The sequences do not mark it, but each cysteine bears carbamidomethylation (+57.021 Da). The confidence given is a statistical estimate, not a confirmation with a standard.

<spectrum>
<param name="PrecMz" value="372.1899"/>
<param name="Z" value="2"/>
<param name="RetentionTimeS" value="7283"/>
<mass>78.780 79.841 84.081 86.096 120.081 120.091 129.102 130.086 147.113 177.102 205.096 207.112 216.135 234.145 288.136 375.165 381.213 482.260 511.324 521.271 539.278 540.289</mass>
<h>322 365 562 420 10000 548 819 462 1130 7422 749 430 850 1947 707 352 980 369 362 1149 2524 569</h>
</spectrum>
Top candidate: GFGTFSK (confidence 99%)
Mods: none | Backbone bonds with an ion: 5 of 6 | Peptide ends: one end was not made by the enzyme | Residues whose order the peaks leave open: G1-F2
Peak labels:
ion	m/z
immonium K-NH3	84.081
immonium F	120.081
y(1)-H2O	129.102
y(1)-NH3	130.086
y(1)	147.113
a(2)	177.102
b(2)	205.096
y(2)-H2O	216.135
y(2)	234.145
y(3)	381.213
y(4)	482.260
y(5)-H2O	521.271
y(5)	539.278

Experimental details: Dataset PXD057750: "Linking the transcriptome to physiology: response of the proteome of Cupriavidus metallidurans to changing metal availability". Source organism: Cupriavidus metallidurans CH34. Experimental condition: medium: Tris-buffered mineral salt medium with sodium gluconate. Protein digestion was performed with trypsin. Peptides were fragmented with HCD and the spectra were recorded on Orbitrap Exploris 480.